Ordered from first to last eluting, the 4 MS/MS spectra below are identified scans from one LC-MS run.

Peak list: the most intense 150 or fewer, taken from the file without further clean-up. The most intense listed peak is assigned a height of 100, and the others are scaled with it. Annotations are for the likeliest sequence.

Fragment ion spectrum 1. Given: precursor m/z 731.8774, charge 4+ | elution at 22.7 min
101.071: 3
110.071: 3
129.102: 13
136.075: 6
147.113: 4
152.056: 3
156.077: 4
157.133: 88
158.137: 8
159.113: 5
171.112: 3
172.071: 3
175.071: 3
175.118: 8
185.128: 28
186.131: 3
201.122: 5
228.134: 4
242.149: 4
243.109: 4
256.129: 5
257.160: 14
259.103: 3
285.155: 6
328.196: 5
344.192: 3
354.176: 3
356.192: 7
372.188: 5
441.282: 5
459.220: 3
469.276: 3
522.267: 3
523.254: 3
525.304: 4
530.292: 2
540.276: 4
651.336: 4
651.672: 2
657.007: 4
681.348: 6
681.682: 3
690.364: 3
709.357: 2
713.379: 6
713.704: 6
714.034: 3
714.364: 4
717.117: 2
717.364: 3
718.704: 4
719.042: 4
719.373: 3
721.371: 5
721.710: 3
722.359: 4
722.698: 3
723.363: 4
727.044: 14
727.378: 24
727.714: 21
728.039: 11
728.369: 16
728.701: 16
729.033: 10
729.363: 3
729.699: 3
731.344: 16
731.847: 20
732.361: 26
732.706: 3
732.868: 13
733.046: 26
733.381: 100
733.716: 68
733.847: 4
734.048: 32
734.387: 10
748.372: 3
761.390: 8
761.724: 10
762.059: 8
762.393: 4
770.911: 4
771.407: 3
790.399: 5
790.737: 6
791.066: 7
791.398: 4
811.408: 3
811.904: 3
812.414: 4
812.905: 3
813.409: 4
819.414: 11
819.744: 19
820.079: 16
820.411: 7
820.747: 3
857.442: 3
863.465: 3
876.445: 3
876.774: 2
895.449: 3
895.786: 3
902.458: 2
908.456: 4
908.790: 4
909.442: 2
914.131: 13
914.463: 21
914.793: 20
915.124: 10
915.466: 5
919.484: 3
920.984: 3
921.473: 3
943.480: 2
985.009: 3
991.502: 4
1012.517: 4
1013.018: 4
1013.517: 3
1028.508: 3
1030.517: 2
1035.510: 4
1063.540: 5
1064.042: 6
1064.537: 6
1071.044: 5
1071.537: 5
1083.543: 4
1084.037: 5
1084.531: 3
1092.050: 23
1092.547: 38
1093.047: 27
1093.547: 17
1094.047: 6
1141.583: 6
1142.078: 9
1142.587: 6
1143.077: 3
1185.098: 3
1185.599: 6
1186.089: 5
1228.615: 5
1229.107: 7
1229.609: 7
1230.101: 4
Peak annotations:
- y1, 147.113
- y4, 525.304
- y13++, 748.372
- y14++, 812.414
- y16++, 919.484
- y20++, 1063.540
- y20+++, 709.357
- y21++, 1092.050
- y21+++, 728.369
- y22++, 1141.583
- y22+++, 761.390
- y23++, 1185.098
- y23+++, 790.399
- y24++, 1228.615
- y24+++, 819.414
- y28+++, 914.131
- b2, 185.128
- b3, 242.149
- b5, 356.192
- b6, 469.276
- b23++, 1035.510
- y1-H2O, 129.102
- y21-NH3++, 1083.543
- a2, 157.133
- a5, 328.196
- a6, 441.282
- parent-H2O++++, 727.378
- internal-IG, 171.112
- internal-GGG, 172.071
- internal-SS, 175.071
- internal-LS, 201.122
- internal-IGG, 228.134
- internal-GGGS, 259.103
- internal-IGGG, 285.155
- imm(Y), 136.075
- a2 13C, 158.137
- b2 13C, 186.131
- y21+++ 13C, 728.701
- y21+++ 13C2, 729.033
- y21+++ 13C3, 729.363
- y22+++ 13C, 761.724
- y22+++ 13C2, 762.059
- y22+++ 13C3, 762.393
- y23+++ 13C, 790.737
- y23+++ 13C2, 791.066
- y23+++ 13C3, 791.398
- y24+++ 13C, 819.744
- y24+++ 13C2, 820.079
- y24+++ 13C3, 820.411
- y28+++ 13C, 914.463
- y28+++ 13C2, 914.793
- y28+++ 13C3, 915.124
- y20++ 13C, 1064.042
- y20++ 13C2, 1064.537
- y21-NH3++ 13C, 1084.037
- y21-NH3++ 13C2, 1084.531
- y21++ 13C, 1092.547
- y21++ 13C2, 1093.047
- y21++ 13C3, 1093.547
- y22++ 13C, 1142.078
- y22++ 13C2, 1142.587
- y23++ 13C, 1185.599
- y24++ 13C, 1229.107
- y24++ 13C2, 1229.609
- y24++ 13C3, 1230.101
Putative peptide: AIGGGLSSVGGGSSTIKYTTTSSSSRKSYK
P(correct): 99%
Molecular formula: C123H206N36O46; Cleavages seen: 14 of 29

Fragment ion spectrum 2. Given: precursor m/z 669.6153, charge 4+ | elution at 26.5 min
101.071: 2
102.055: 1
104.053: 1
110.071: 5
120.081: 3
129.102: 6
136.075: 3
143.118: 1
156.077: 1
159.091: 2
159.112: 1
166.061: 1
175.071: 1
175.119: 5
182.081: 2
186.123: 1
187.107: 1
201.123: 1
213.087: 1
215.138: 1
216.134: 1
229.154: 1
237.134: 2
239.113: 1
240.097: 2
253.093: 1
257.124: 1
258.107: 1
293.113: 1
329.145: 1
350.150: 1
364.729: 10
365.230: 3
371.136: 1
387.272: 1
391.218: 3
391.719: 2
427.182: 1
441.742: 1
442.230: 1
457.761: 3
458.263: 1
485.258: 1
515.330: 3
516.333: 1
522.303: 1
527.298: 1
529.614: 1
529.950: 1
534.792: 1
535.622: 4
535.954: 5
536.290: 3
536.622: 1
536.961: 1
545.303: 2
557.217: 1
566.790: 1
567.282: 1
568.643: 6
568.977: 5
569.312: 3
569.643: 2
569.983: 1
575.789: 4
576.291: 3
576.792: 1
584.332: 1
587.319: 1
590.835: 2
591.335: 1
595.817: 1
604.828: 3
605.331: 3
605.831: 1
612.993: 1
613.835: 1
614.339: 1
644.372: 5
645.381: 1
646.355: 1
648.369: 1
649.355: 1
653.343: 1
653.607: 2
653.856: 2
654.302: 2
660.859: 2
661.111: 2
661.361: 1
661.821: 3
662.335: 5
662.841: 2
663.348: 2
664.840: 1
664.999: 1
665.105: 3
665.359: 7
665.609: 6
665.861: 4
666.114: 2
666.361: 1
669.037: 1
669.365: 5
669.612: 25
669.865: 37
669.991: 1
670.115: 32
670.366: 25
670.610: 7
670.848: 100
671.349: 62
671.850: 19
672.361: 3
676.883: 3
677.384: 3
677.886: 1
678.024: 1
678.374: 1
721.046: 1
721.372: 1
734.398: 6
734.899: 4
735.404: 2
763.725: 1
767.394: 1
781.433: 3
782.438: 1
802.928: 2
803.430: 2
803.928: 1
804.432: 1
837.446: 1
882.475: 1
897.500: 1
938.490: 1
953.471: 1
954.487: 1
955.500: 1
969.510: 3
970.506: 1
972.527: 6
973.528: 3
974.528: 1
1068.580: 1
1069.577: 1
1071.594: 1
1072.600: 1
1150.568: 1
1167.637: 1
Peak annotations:
- y1, 175.119
- y3, 387.272
- y4, 515.330
- y5, 644.372
- y6, 781.433
- y6++, 391.218
- y7, 882.475
- y7++, 441.742
- y8, 969.510
- y8++, 485.258
- y9, 1068.580
- y9++, 534.792
- y10, 1167.637
- y10++, 584.332
- y11++, 648.369
- y12++, 676.883
- y13++, 734.398
- y14++, 802.928
- y14+++, 535.622
- y15+++, 568.643
- b8, 972.527
- b9, 1071.594
- b10++, 604.828
- b11++, 662.335
- b18+++, 678.024
- b19+++, 721.046
- b20+++, 763.725
- b8-NH3, 955.500
- b9-H2O++, 527.298
- b10-H2O++, 595.817
- b11-H2O++, 653.343
- a1, 101.071
- parent-H2O++++, 665.105
- parent-NH3++++, 665.359
- parent++++, 669.612
- internal-VS-CO, 159.112
- internal-GK, 186.123
- internal-VS, 187.107
- internal-VH, 237.134
- internal-TH, 239.113
- internal-EQ-H2O, 240.097
- internal-HD, 253.093
- internal-EQ, 258.107
- imm(E), 102.055
- imm(M), 104.053
- imm(H), 110.071
- y6++ 13C, 391.719
- y4 13C, 516.333
- y14+++ 13C, 535.954
- y14+++ 13C2, 536.290
- y14+++ 13C3, 536.622
- y15+++ 13C, 568.977
- y15+++ 13C2, 569.312
- y15+++ 13C3, 569.643
- b10++ 13C, 605.331
- b10++ 13C2, 605.831
- y5 13C, 645.381
- b11++ 13C, 662.841
- b11++ 13C2, 663.348
- parent-NH3++++ 13C, 665.609
- parent-NH3++++ 13C2, 665.861
- parent-NH3++++ 13C3, 666.114
- parent++++ 13C, 669.865
- parent++++ 13C2, 670.115
- parent++++ 13C3, 670.366
- y12++ 13C, 677.384
- y12++ 13C2, 677.886
- y13++ 13C, 734.899
- y13++ 13C2, 735.404
- y6 13C, 782.438
- y14++ 13C, 803.430
- y14++ 13C2, 803.928
- y14++ 13C3, 804.432
- y8 13C, 970.506
- b8 13C, 973.528
- b8 13C2, 974.528
- y9 13C, 1069.577
- b9 13C, 1072.600
Putative peptide: QIRTKVMDVHDGKVVSTHEQVLR
P(correct): 99%
Molecular formula: C114H195N37O35S; Cleavages seen: 14 of 22; Source protein: Keratin, type I cytoskeletal 14 (KRT14, P02533)

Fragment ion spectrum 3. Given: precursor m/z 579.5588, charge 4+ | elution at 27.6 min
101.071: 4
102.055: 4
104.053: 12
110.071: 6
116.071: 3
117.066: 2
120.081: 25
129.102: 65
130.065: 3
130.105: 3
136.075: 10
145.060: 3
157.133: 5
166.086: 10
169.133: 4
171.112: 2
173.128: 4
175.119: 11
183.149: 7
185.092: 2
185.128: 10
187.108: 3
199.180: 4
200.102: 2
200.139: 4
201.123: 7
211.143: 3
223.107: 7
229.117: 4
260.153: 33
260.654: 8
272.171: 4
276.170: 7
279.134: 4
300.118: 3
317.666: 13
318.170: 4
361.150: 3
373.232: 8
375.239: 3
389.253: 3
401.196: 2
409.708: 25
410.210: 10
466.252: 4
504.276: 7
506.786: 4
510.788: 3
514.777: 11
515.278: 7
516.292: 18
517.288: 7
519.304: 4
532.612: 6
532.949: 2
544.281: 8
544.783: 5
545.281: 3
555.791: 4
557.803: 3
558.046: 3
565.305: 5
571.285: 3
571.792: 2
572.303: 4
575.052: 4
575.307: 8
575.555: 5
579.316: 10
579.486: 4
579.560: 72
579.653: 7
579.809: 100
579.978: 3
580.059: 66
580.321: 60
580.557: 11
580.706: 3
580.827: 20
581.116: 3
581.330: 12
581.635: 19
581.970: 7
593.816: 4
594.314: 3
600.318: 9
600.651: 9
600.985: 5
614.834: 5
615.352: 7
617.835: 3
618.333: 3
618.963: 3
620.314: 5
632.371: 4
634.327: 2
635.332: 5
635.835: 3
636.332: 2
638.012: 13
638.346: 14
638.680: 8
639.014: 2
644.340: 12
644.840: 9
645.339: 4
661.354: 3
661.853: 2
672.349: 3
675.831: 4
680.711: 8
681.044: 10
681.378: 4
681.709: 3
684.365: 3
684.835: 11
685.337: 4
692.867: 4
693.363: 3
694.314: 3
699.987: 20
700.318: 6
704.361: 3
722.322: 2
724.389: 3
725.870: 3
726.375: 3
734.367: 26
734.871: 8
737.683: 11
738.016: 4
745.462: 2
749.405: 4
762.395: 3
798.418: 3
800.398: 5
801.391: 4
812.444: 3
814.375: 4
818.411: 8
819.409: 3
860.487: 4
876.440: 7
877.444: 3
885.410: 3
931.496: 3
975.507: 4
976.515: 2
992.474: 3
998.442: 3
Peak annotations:
- y1, 175.119
- y4, 519.304
- y4++, 260.153
- y5, 634.327
- y5++, 317.666
- y7, 818.411
- y7++, 409.708
- y8, 931.496
- y8++, 466.252
- y9++, 514.777
- y10++, 565.305
- y11++, 614.834
- y12++, 672.349
- y16+++, 600.318
- y17+++, 638.012
- y18+++, 680.711
- y18++++, 510.788
- y19+++, 724.389
- y20++++, 557.803
- b2, 145.060
- b10++, 544.281
- b11++, 593.816
- b12++, 644.340
- b13++, 692.867
- b14++, 749.405
- y7-H2O, 800.398
- y7-NH3, 801.391
- y7-NH3++, 401.196
- b12-H2O++, 635.332
- a2, 117.066
- parent-H2O++++, 575.052
- parent-NH3++++, 575.307
- parent++++, 579.560
- internal-PSD, 300.118
- imm(E), 102.055
- imm(M), 104.053
- y4++ 13C, 260.654
- y5++ 13C, 318.170
- y7++ 13C, 410.210
- y9++ 13C, 515.278
- b10++ 13C, 544.783
- b10++ 13C2, 545.281
- parent-NH3++++ 13C, 575.555
- parent++++ 13C, 579.809
- parent++++ 13C2, 580.059
- b11++ 13C, 594.314
- y16+++ 13C, 600.651
- y16+++ 13C2, 600.985
- b12-H2O++ 13C, 635.835
- b12-H2O++ 13C2, 636.332
- y17+++ 13C, 638.346
- y17+++ 13C2, 638.680
- y17+++ 13C3, 639.014
- b12++ 13C, 644.840
- b12++ 13C2, 645.339
- y18+++ 13C, 681.044
- y18+++ 13C2, 681.378
- y18+++ 13C3, 681.709
- b13++ 13C, 693.363
- y7 13C, 819.409
Putative peptide: SGMKIGRIEDVTPIPSDSTRR
P(correct): 99%
Molecular formula: C96H167N31O33S; Cleavages seen: 14 of 20; Source protein: Small ribosomal subunit protein uS11 (RPS14, P62263)

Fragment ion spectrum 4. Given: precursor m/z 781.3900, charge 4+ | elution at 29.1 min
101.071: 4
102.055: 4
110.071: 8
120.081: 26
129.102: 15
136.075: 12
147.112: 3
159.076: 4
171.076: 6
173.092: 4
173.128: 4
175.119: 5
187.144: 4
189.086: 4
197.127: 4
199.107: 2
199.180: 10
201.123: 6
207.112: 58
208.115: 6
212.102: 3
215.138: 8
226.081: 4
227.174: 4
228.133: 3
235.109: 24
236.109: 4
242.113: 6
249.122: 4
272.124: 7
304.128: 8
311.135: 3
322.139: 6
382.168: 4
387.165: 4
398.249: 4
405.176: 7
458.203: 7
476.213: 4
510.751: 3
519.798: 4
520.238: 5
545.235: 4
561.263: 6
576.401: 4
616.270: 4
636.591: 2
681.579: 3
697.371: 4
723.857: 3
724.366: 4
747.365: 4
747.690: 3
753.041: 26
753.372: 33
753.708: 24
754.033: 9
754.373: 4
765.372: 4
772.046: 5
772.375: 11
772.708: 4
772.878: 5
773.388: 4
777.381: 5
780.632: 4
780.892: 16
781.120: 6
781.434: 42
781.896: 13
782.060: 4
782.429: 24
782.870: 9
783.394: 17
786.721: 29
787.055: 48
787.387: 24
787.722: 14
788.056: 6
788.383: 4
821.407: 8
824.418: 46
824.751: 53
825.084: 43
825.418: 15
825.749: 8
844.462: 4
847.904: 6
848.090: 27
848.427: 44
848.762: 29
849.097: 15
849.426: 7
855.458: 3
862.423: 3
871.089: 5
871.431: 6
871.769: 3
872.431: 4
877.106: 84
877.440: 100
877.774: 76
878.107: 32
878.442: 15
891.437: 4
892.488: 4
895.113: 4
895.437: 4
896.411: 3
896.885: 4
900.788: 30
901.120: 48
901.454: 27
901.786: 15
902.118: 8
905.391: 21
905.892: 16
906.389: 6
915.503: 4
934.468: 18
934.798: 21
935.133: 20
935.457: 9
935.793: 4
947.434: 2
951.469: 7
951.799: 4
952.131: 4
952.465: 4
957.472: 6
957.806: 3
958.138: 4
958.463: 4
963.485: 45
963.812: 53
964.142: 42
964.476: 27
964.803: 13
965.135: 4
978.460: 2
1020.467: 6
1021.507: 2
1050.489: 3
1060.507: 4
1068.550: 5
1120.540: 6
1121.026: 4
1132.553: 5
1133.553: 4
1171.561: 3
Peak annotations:
- y1, 175.119
- y24+++, 753.041
- y25+++, 786.721
- y26+++, 824.418
- y27+++, 848.090
- y28+++, 877.106
- y29+++, 900.788
- y30+++, 934.468
- b2, 235.109
- b3, 322.139
- b8, 765.372
- b10, 963.485
- y24-NH3++, 1120.540
- b3-H2O, 304.128
- b4-H2O, 405.176
- b5-H2O, 476.213
- b8-H2O, 747.365
- a2, 207.112
- internal-AS, 159.076
- internal-ST-H2O, 171.076
- internal-TA, 173.092
- internal-IT-CO, 187.144
- internal-ST, 189.086
- internal-IT-H2O, 197.127
- internal-TP, 199.107
- internal-IT, 215.138
- internal-FT, 249.122
- imm(F), 120.081
- a2 13C, 208.115
- b2 13C, 236.109
- y24+++ 13C, 753.372
- y24+++ 13C2, 753.708
- y25+++ 13C, 787.055
- y25+++ 13C2, 787.387
- y25+++ 13C3, 787.722
- y26+++ 13C, 824.751
- y26+++ 13C2, 825.084
- y26+++ 13C3, 825.418
- y27+++ 13C, 848.427
- y27+++ 13C2, 848.762
- y27+++ 13C3, 849.097
- y28+++ 13C, 877.440
- y28+++ 13C2, 877.774
- y28+++ 13C3, 878.107
- y29+++ 13C, 901.120
- y29+++ 13C2, 901.454
- y29+++ 13C3, 901.786
- y30+++ 13C, 934.798
- y30+++ 13C2, 935.133
Putative peptide: SFSTASAITPSVSRTSFTSVSRSGGGGGGGFGR
P(correct): 90%
Molecular formula: C131H208N42O47; Cleavages seen: 10 of 32; Source protein: Keratin, type II cytoskeletal 5 (KRT5, P13647)

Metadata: In terms of species, the sample is from Homo sapiens. The protein sample was treated with trypsin for digestion. Which fragmentation method? HCD.